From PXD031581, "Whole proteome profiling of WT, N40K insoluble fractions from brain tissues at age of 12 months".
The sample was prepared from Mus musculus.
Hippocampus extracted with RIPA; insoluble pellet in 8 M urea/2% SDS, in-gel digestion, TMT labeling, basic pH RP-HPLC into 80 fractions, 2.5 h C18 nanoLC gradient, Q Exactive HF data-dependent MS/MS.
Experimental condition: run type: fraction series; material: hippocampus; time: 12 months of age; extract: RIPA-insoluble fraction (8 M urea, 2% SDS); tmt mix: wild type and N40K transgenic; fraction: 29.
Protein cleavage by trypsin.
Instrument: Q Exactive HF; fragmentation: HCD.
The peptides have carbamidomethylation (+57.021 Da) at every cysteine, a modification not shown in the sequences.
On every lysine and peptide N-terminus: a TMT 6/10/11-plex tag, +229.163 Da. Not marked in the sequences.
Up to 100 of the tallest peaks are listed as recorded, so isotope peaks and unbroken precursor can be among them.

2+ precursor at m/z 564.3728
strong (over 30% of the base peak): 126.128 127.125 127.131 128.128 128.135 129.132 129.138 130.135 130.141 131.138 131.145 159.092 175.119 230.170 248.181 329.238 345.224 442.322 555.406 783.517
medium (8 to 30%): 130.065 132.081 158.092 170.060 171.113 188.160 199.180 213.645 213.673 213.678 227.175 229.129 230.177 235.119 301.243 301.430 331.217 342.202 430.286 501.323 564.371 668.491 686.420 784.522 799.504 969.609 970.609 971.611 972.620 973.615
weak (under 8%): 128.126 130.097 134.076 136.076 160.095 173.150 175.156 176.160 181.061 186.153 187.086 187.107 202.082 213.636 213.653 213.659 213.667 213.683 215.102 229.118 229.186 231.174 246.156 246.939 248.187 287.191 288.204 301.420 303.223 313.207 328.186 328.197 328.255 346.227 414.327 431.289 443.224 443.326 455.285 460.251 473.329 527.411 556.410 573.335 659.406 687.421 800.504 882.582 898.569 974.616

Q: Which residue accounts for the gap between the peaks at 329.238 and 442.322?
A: A gap of 113.084 fits leucine or isoleucine (L/I), residue mass 113.084.

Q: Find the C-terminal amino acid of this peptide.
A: Arginine, R.

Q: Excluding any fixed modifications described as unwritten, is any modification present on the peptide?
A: No.

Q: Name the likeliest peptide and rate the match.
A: VILLDVAR [firm]

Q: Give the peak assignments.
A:
| m/z | ion |
|---|---|
| 175.119 | y1 |
| 246.156 | y2 |
| 345.224 | y3 |
| 460.251 | y4 |
| 573.335 | y5 |
| 686.420 | y6 |
| 799.504 | y7 |
| 329.238 | b1 |
| 442.322 | b2 |
| 555.406 | b3 |
| 668.491 | b4 |
| 783.517 | b5 |
| 882.582 | b6 |
| 158.092 | y1-NH3 |
| 229.129 | y2-NH3 |
| 328.197 | y3-NH3 |
| 443.224 | y4-NH3 |
| 301.243 | a1 |
| 414.327 | a2 |
| 527.411 | a3 |
| 564.371 | parent^2 |
| 171.113 | internal VA |
| 187.107 | internal DV-CO |
| 199.180 | internal IL-CO |
| 215.102 | internal DV |
| 227.175 | internal IL |
| 229.118 | internal LD |
| 328.186 | internal LDV |
| 342.202 | internal LLD |
| 455.285 | internal ILLD |
| 230.170 | whole tag |
| 126.128 | reporter ion |
| 127.125 | reporter ion |
| 127.131 | reporter ion |
| 128.126 | reporter ion |
| 128.128 | reporter ion |
| 128.135 | reporter ion |
| 129.132 | reporter ion |
| 129.138 | reporter ion |
| 130.135 | reporter ion |
| 130.141 | reporter ion |
| 131.138 | reporter ion |
| 131.145 | reporter ion |
| 231.174 | whole tag 13C |
| 346.227 | y3 13C |
| 443.326 | b2 13C |
| 556.410 | b3 13C |
| 687.421 | y6 13C |
| 784.522 | b5 13C |
| 800.504 | y7 13C |

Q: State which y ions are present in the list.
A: y1, y2, y3, y4, y5, y6 and y7.

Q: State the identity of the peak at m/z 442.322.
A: m/z 442.322 is due to b2, that is, the first 2 residues (VI), charge 1+.

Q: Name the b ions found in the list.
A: b1, b2, b3, b4, b5 and b6.